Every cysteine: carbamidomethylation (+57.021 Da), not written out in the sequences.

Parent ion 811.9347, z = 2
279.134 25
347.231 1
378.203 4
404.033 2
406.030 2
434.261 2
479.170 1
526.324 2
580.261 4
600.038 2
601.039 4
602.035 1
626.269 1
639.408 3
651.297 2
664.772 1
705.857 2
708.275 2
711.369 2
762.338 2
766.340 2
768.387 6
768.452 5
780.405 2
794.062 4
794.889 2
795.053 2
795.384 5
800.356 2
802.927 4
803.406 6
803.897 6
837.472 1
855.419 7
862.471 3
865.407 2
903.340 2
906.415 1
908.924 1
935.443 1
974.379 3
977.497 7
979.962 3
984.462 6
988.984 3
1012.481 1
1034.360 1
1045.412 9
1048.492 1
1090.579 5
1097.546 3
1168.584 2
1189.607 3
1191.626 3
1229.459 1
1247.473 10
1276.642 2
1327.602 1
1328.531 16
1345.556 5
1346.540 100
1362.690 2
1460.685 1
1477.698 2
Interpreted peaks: y3 (347.231) | y4 (434.261) | b5 (526.324) | b6 (639.408) | y13²⁺ (705.857) | y6 (711.369) | y7 (768.387) | b7 (768.452) | precursor-H2O²⁺ (802.927) | b8-H2O (837.472) | y8 (855.419) | y9 (984.462) | y10 (1097.546) | y11 (1168.584) | b11 (1189.607) | b12 (1276.642)
Putative peptide: VLIEALESGNYSSIK, very strong
Elemental formula: C72H119N17O25; Monoisotopic mass: 1621.8563 Da; Precursor error: -0.9 ppm; Share of listed intensity explained: 16%; Bond coverage: 9 of 14; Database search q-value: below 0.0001; Stretches of unproven order: V1-L2, I3-E4, N10-Y11, S13-K15

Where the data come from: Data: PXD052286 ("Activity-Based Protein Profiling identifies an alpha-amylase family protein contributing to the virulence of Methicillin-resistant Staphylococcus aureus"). Taxonomy: Staphylococcus aureus. Activity-based protein profiling was used to find active retaining glycosidases in methicillin-resistant Staphylococcus aureus as possible drug targets. Live USA300 JE2 cells were labelled with a cocktail of three biotinylated glycosidase probes or with DMSO vehicle, in three biological replicates, and the probe-bound proteins were enriched on streptavidin and identified by LC-MS/MS. Candidate enzymes were then tested by CRISPRi silencing for growth, biofilm formation and virulence. Experimental condition: strain: USA300 JE2; material: cells; medium: tryptic soy agar with 100 mM MgCl2; time: 24 h growth; extract: streptavidin enrichment of probe-labelled proteins. Enzyme used for proteolysis: trypsin. Instrument = LTQ Orbitrap; fragmentation = CID.